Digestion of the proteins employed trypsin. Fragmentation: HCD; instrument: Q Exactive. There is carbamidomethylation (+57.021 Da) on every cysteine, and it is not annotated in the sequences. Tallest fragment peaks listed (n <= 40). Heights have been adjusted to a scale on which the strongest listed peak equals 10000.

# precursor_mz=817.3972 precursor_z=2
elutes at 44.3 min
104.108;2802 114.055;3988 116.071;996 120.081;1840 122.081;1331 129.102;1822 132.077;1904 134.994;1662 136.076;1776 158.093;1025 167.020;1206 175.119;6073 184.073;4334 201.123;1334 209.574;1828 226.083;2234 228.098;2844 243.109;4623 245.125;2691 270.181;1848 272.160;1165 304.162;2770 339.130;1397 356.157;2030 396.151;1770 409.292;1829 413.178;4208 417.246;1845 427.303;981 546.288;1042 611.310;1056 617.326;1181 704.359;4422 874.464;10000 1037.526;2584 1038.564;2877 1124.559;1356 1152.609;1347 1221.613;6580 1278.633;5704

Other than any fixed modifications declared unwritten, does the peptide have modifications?
Reportable modification: yes; acetylation on the N-terminus.

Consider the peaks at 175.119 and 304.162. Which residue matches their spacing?
The gap is 129.043, which matches glutamate (E), residue mass 129.043.

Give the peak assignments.
114.06: b1, 136.08: imm. Y, 158.09: y1-NH3, 175.12: y1, 201.12: int. LS, 228.10: b2, 243.11: int. NQ, 272.16: int. LSA, 304.16: y2, 339.13: b3-NH3, 356.16: b3, 396.15: b4-NH3, 413.18: b4, 417.25: y3, 546.29: y4, 611.31: y11++, 617.33: y5, 704.36: y6, 874.46: y8, 1037.53: y9, 1124.56: y10, 1221.61: y11, 1278.63: y12

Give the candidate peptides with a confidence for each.
[+42.0106]-ANQGPSYGLSAELER
How sure: very high